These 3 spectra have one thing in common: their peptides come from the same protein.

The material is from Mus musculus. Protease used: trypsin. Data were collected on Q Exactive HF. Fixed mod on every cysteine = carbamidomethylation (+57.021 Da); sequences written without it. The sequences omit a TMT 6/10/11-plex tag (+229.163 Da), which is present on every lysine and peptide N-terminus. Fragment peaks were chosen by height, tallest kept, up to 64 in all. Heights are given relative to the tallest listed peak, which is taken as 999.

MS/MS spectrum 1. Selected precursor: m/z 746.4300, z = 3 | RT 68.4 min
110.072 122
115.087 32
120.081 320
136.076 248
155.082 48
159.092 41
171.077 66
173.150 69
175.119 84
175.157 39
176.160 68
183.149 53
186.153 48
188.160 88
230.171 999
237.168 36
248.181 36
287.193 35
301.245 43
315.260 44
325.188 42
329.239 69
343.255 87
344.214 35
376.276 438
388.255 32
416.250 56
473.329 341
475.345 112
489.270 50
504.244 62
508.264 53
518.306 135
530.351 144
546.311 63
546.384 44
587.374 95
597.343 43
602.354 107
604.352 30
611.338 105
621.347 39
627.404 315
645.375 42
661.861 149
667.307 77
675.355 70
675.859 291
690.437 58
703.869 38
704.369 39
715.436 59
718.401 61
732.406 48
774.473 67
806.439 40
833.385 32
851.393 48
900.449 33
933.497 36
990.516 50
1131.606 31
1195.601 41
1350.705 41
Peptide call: WFKN[+0.9840]GEEIFPGPK
Chance of being right: 0.98
What each peak is:
immonium F: 120.081
immonium W: 159.092
whole tag: 230.171
y2^2: 237.168
y1: 376.276
a1: 388.255
b1: 416.250
y2: 473.329
b4^2: 518.306
y3: 530.351
b6^2: 611.338
y4: 627.404
b7^2: 675.859
b8^2: 732.406
y5: 774.473
b7: 1350.705

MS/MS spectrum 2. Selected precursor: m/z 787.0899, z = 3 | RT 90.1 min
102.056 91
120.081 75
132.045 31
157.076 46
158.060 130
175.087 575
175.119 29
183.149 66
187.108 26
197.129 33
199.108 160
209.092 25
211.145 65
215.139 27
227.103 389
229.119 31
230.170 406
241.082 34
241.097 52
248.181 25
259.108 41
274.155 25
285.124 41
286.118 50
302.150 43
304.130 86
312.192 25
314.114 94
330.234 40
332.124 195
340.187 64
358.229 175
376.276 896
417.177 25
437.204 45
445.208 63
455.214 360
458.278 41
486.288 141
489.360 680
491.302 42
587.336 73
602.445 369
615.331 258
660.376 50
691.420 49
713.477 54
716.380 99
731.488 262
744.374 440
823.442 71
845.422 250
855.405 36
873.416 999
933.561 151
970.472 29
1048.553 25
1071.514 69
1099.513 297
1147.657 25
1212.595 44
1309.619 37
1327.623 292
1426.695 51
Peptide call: QQEEEPEIDVW[+15.9949]ELLK
Chance of being right: 0.90
What each peak is:
immonium E: 102.056
EP-28 internal: 199.108
EP-18 internal: 209.092
EP internal: 227.103
ID internal: 229.119
whole tag: 230.170
VW[+15.9949]-28 internal: 274.155
VW[+15.9949] internal: 302.150
W[+15.9949]E-28 internal: 304.130
W[+15.9949]E-18 internal: 314.114
a1: 330.234
W[+15.9949]E internal: 332.124
PEI internal: 340.187
b1: 358.229
y1: 376.276
DVW[+15.9949] internal: 417.177
W[+15.9949]EL internal: 445.208
PEID internal: 455.214
y5-18^2: 458.278
b2: 486.288
y2: 489.360
a3: 587.336
y3: 602.445
b3: 615.331
y4-18: 713.477
a4: 716.380
y4: 731.488
b4: 744.374
a5: 845.422
b5-18: 855.405
b5: 873.416
y5: 933.561
b6: 970.472
a7: 1071.514
b7: 1099.513
y7: 1147.657
b8: 1212.595
b9-18: 1309.619
b9: 1327.623
b10: 1426.695

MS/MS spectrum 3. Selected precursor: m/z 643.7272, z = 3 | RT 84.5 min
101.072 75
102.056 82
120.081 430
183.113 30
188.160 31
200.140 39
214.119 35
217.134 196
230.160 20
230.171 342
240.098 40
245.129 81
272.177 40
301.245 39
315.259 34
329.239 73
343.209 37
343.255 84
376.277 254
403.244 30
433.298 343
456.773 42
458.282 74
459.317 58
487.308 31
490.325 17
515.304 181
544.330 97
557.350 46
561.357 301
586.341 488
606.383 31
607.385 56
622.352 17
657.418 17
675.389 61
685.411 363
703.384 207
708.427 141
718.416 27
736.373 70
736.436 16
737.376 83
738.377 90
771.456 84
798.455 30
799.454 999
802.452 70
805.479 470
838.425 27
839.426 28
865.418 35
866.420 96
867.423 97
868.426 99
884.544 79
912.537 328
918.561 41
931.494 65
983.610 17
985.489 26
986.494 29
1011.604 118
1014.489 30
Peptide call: VGEAVNLVIPFQGK
Chance of being right: 0.99
What each peak is:
immonium Q: 101.072
immonium E: 102.056
immonium F: 120.081
VN internal: 214.119
PF-28 internal: 217.134
whole tag: 230.171
PF internal: 245.129
a1: 301.245
b1: 329.239
y1: 376.277
y5^2: 403.244
y2: 433.298
a3: 487.308
b3: 515.304
y3-17: 544.330
y8-17^2: 557.350
y3: 561.357
b4: 586.341
a5: 657.418
b5: 685.411
y4: 708.427
a6: 771.456
b6: 799.454
y5: 805.479
a7: 884.544
b7: 912.537
y6: 918.561
a8: 983.610
b8: 1011.604

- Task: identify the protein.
  Myosin-binding protein C, slow-type (Mybpc1, A0A571BEN1).

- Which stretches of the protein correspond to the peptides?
  QQEEEPEIDVWELLK (188-202), WFKNGEEIFPGPK (361-373), VGEAVNLVIPFQGK (822-835).

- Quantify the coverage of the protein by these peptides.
  They account for 42 of the protein's 1139 residues (4%).